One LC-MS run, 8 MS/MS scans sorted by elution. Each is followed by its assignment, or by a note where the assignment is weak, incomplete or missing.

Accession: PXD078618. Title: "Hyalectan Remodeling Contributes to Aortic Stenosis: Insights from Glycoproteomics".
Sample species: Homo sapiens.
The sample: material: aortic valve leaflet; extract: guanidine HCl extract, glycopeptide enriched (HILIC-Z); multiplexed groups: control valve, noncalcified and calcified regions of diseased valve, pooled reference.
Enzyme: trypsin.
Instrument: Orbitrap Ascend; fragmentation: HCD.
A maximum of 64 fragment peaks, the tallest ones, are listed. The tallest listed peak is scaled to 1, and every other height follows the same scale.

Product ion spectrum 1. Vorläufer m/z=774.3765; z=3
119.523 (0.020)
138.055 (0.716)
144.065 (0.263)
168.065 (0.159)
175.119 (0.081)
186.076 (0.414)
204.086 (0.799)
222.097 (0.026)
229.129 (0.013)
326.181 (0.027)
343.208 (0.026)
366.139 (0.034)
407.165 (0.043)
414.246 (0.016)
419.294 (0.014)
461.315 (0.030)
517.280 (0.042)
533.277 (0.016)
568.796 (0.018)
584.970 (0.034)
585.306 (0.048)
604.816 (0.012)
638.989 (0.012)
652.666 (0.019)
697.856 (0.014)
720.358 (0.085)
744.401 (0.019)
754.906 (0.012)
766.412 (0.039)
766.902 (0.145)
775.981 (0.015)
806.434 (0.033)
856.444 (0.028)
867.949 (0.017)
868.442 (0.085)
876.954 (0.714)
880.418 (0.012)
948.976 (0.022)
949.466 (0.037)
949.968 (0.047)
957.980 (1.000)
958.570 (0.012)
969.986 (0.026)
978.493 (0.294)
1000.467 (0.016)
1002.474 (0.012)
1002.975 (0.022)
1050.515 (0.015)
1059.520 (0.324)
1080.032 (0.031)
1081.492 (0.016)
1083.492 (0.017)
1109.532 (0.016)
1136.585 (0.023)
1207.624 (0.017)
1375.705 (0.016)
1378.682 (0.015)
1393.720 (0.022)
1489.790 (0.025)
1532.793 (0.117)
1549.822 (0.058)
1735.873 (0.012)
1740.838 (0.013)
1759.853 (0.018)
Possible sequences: {"(+304.21)-RESESTAAAPAR + O-linked sugar of composition HexNAc3Hex1 (+771.291 Da) (site open)": "high"}
Neutral mass: 2320.108 Da
Ions assigned:
| m/z | ion |
|---|---|
| 138.06 | HexNAc fragment |
| 144.07 | HexNAc fragment |
| 168.07 | HexNAc-2H2O |
| 175.12 | y1 |
| 186.08 | HexNAc-H2O |
| 204.09 | HexNAc |
| 229.13 | y2-NH3 |
| 326.18 | y3-NH3 |
| 343.21 | y3 |
| 366.14 | HexHexNAc |
| 414.25 | y4 |
| 461.32 | b1 |
| 517.28 | Y0^3 |
| 533.28 | b7^2 |
| 568.80 | b8^2 |
| 584.97 | Y1^3 |
| 585.31 | Y1^3 iso1 |
| 744.40 | y8 |
| 806.43 | b4 |
| 876.95 | Y1^2 |
| 1136.59 | b8 |
| 1207.62 | b9 |
| 1375.71 | b11 |
| 1549.82 | Y0 |

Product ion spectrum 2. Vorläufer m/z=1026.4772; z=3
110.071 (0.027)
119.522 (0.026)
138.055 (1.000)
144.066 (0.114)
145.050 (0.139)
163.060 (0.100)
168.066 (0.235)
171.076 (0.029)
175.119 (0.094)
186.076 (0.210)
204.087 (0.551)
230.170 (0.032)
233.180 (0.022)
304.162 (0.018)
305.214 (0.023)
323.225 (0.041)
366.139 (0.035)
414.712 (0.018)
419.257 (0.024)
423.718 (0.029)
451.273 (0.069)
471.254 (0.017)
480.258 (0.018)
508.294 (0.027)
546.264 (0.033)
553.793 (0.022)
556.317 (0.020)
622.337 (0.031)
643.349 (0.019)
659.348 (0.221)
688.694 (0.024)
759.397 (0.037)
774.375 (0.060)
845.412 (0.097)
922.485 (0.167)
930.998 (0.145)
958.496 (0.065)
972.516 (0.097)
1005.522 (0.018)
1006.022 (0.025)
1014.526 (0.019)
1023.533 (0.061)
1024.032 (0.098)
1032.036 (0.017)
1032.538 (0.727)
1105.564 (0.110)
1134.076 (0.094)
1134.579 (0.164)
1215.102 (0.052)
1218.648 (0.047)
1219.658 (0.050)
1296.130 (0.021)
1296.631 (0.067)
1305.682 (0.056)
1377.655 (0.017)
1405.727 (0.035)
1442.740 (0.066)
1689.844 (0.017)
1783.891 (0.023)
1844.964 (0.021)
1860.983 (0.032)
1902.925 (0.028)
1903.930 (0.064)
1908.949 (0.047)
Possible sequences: {"(+304.21)-NHSIFLADINQER carrying about 1216 Da of N-glycan of unsettled composition": "high"}
Neutral mass: 3076.410 Da
Ions assigned:
| m/z | ion |
|---|---|
| 110.07 | immonium H |
| 138.06 | HexNAc fragment |
| 144.07 | HexNAc fragment |
| 168.07 | HexNAc-2H2O |
| 175.12 | y1 |
| 186.08 | HexNAc-H2O |
| 204.09 | HexNAc |
| 304.16 | y2 |
| 305.21 | cleaved tag |
| 366.14 | HexHexNAc |
| 419.26 | b1 |
| 546.26 | y4 |
| 556.32 | b2 |
| 643.35 | b3 |
| 659.35 | y5 |
| 688.69 | Y1^3 |
| 774.38 | y6 |
| 845.41 | y7 |
| 931.00 | Y0^2 |
| 958.50 | y8 |
| 1032.54 | Y1^2 |
| 1105.56 | y9 |
| 1134.08 | Y2^2 |
| 1134.58 | Y2^2 iso1 |
| 1215.10 | Y3^2 |
| 1218.65 | y10 |
| 1219.66 | y10 iso1 |
| 1296.13 | Y4^2 |
| 1305.68 | y11 |
| 1442.74 | y12 |
| 1860.98 | Y0 |

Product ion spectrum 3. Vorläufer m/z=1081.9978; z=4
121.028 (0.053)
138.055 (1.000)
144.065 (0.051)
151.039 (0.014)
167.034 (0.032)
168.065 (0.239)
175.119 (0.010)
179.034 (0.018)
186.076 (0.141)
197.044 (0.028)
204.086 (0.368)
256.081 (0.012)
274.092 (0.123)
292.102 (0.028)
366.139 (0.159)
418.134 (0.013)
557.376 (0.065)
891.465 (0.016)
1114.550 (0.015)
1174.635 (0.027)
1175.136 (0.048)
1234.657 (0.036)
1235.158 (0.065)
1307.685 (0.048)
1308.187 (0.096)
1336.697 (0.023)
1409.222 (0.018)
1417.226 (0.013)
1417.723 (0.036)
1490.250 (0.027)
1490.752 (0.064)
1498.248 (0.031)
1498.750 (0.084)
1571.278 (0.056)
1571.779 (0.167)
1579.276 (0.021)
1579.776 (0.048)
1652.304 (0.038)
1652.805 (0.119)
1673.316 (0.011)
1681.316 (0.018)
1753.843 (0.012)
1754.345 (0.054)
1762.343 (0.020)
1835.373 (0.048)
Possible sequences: none found
Neutral mass: 4323.962 Da

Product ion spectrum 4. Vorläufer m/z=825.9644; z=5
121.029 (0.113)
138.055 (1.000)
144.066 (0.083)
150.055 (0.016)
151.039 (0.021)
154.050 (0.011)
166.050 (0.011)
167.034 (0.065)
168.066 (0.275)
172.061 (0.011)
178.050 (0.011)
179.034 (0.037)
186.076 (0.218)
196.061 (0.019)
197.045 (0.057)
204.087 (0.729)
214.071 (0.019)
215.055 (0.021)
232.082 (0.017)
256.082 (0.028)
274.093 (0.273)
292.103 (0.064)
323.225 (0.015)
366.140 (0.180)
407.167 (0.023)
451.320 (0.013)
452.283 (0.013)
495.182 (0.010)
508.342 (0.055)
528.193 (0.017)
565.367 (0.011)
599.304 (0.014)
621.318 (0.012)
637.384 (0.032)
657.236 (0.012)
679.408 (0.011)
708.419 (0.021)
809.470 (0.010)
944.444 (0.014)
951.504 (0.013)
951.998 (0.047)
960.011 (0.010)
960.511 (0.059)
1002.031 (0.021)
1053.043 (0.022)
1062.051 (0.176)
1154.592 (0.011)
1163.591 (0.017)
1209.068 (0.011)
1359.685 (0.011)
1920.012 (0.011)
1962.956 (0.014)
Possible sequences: {"(+304.21)-FLNN(+2204.77)GTC(+57.02)TAEGK(+304.21) selected as M+1": "high"}
PTMs: a TMTpro tag on the N-terminus, an N-glycan of composition HexNAc4Hex5NeuAc2 on N4, carbamidomethylation on C7 and a TMTpro tag on K12
Monoisotopic mass: 4123.7792 Da
From protein: Complement factor I (CFI, P05156)
Residues: 100-111
Neutral mass: 4124.786 Da (M+1 peak)
Order taken from the database: N4-C7
Ions assigned:
| m/z | ion |
|---|---|
| 138.06 | HexNAc fragment |
| 144.07 | HexNAc fragment |
| 168.07 | HexNAc-2H2O |
| 186.08 | HexNAc-H2O |
| 204.09 | HexNAc |
| 274.09 | NeuAc-H2O |
| 292.10 | NeuAc |
| 366.14 | HexHexNAc |
| 451.32 | y1 |
| 452.28 | b1 |
| 508.34 | y2 |
| 528.19 | Hex2HexNAc |
| 565.37 | b2 |
| 637.38 | y3 |
| 657.24 | HexHexNAcNeuAc |
| 679.41 | b3 |
| 708.42 | y4 |
| 809.47 | y5 |
| 960.51 | Y0^2 |
| 1062.05 | Y1^2 |
| 1163.59 | Y2^2 |
| 1920.01 | Y0 |

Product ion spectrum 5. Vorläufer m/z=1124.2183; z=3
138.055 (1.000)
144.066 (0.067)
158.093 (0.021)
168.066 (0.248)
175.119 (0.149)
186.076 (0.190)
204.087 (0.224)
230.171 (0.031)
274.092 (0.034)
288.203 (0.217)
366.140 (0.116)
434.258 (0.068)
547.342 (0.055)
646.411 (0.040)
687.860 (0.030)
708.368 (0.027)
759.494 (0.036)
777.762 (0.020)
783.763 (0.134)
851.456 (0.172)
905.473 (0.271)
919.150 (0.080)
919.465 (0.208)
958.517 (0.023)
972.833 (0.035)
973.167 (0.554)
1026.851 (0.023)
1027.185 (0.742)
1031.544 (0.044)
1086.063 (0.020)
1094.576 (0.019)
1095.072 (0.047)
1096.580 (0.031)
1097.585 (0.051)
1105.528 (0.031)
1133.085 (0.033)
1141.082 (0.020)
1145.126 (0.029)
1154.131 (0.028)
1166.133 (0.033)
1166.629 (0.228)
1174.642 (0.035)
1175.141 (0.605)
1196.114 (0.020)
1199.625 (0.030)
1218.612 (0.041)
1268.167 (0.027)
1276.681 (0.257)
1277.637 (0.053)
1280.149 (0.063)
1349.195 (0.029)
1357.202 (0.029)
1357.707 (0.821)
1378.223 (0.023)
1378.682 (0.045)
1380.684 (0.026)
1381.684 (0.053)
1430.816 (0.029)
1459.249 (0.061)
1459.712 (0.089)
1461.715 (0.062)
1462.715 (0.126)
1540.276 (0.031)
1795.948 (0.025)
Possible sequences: {"(+304.21)-EIVIS(+1021.36)ERLGEPNYGAEIR": "high"}
PTMs: a TMTpro tag on the N-terminus and O-linked sugar of composition HexNAc2Hex2NeuAc1 on S5
Monoisotopic mass: 3369.6259 Da
Mass error: +2.1 ppm
From protein: Versican core protein (VCAN, P13611)
Residues: 1905-1922
Neutral mass: 3369.633 Da
Order taken from the database: S5-E6, G9-E10, P11-N12, Y13-E16
Ions assigned:
| m/z | ion |
|---|---|
| 138.06 | HexNAc fragment |
| 144.07 | HexNAc fragment |
| 158.09 | y1-NH3 |
| 168.07 | HexNAc-2H2O |
| 175.12 | y1 |
| 186.08 | HexNAc-H2O |
| 204.09 | HexNAc |
| 274.09 | NeuAc-H2O |
| 288.20 | y2 |
| 366.14 | HexHexNAc |
| 434.26 | b1 |
| 547.34 | b2 |
| 646.41 | b3 |
| 687.86 | y12^2 |
| 708.37 | y6 |
| 759.49 | b4 |
| 783.76 | Y0^3 |
| 851.46 | Y1^3 |
| 919.47 | y8 |
| 958.52 | y17^2 |
| 1031.54 | b16^2 |
| 1105.53 | y10 |
| 1175.14 | Y0^2 |
| 1218.61 | y11 |
| 1276.68 | Y1^2 |
| 1430.82 | b10 |

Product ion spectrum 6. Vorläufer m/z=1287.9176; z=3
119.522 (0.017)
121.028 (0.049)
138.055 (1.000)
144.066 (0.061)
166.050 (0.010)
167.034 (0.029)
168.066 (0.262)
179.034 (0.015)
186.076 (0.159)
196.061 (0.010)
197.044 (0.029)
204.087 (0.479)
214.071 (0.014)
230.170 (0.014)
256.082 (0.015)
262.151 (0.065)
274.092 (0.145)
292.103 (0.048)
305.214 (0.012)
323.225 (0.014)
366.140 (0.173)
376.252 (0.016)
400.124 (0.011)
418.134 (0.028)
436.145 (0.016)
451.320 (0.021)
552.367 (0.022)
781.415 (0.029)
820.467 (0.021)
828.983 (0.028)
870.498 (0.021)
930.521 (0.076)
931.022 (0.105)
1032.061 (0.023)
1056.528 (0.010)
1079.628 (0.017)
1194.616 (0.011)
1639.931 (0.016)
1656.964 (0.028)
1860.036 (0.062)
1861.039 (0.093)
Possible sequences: {"(+304.21)-AFGSNPN(+2204.77)LTK(+304.21)": "high"}
PTMs: a TMTpro tag on the N-terminus, an N-glycan of composition HexNAc4Hex5NeuAc2 on N7 and a TMTpro tag on K10
Monoisotopic mass: 3860.7216 Da
Mass error: +2.4 ppm
From protein: Carboxypeptidase N subunit 2 (CPN2, P22792)
Residues: 68-77
Neutral mass: 3860.731 Da
Order taken from the database: F2-N5, P6-L8
Ions assigned:
| m/z | ion |
|---|---|
| 138.06 | HexNAc fragment |
| 144.07 | HexNAc fragment |
| 168.07 | HexNAc-2H2O |
| 186.08 | HexNAc-H2O |
| 204.09 | HexNAc |
| 274.09 | NeuAc-H2O |
| 292.10 | NeuAc |
| 305.21 | cleaved tag |
| 366.14 | HexHexNAc |
| 376.25 | b1 |
| 451.32 | y1 |
| 552.37 | y2 |
| 781.42 | b5 |
| 828.98 | Y0^2 |
| 930.52 | Y1^2 |
| 931.02 | Y1^2 iso1 |
| 1032.06 | Y2^2 |
| 1656.96 | Y0 |
| 1860.04 | Y1 |
| 1861.04 | Y1 iso1 |

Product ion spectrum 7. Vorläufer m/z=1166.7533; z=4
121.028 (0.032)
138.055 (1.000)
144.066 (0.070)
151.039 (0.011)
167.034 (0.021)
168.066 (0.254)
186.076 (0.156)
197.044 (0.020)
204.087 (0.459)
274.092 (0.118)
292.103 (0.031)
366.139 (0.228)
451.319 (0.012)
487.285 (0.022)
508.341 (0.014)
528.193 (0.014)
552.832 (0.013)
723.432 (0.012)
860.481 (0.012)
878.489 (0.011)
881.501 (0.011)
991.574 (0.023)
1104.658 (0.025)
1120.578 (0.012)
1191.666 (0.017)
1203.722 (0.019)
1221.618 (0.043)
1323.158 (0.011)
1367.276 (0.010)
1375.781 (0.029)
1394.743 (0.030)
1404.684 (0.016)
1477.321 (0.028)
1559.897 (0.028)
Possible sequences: none found
Neutral mass: 4662.984 Da

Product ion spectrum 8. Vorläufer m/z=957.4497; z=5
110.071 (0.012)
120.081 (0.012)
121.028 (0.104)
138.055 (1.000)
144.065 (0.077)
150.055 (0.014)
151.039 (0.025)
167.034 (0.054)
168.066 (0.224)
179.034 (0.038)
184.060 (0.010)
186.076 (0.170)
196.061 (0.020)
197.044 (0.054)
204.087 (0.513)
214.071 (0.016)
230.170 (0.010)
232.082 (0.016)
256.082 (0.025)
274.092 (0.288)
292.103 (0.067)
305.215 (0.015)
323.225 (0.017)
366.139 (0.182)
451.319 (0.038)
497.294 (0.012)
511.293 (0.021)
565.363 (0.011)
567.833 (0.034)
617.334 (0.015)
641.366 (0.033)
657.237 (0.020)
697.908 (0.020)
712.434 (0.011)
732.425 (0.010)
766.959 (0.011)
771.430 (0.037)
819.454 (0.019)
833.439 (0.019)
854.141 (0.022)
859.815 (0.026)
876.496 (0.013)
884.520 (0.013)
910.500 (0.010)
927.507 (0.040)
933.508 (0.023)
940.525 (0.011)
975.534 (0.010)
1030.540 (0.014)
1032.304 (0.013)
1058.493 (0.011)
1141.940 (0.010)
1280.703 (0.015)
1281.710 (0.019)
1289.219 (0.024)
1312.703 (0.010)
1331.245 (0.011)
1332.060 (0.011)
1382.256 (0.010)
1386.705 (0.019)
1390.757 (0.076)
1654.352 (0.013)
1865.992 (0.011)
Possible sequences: {"(+304.21)-TIHDLHLFIENIDFN(+2204.77)K(+304.21) selected as M+1": "high"}
PTMs: a TMTpro tag on the N-terminus, an N-glycan of composition HexNAc4Hex5NeuAc2 on N15 and a TMTpro tag on K16
Monoisotopic mass: 4781.1972 Da
From protein: Apolipoprotein B-100 (APOB, P04114)
Residues: 2225-2240
Neutral mass: 4782.212 Da (M+1 peak)
Order taken from the database: T1-D4, E10-N11, I12-D13
Ions assigned:
| m/z | ion |
|---|---|
| 110.07 | immonium H |
| 120.08 | immonium F |
| 138.06 | HexNAc fragment |
| 144.07 | HexNAc fragment |
| 168.07 | HexNAc-2H2O |
| 186.08 | HexNAc-H2O |
| 204.09 | HexNAc |
| 274.09 | NeuAc-H2O |
| 292.10 | NeuAc |
| 305.22 | cleaved tag |
| 366.14 | HexHexNAc |
| 451.32 | y1 |
| 511.29 | b6^2 |
| 565.36 | y2 |
| 567.83 | b7^2 |
| 641.37 | b8^2 |
| 657.24 | HexHexNAcNeuAc |
| 697.91 | b9^2 |
| 712.43 | y3 |
| 771.43 | b4 |
| 819.45 | b11^2 |
| 859.82 | Y0^3 |
| 884.52 | b5 |
| 927.51 | Y1^3 |
| 933.51 | b13^2 |
| 1281.71 | b8 |
| 1289.22 | Y0^2 |
| 1390.76 | Y1^2 |
| 1654.35 | Y4^2 |
| 1865.99 | b13 |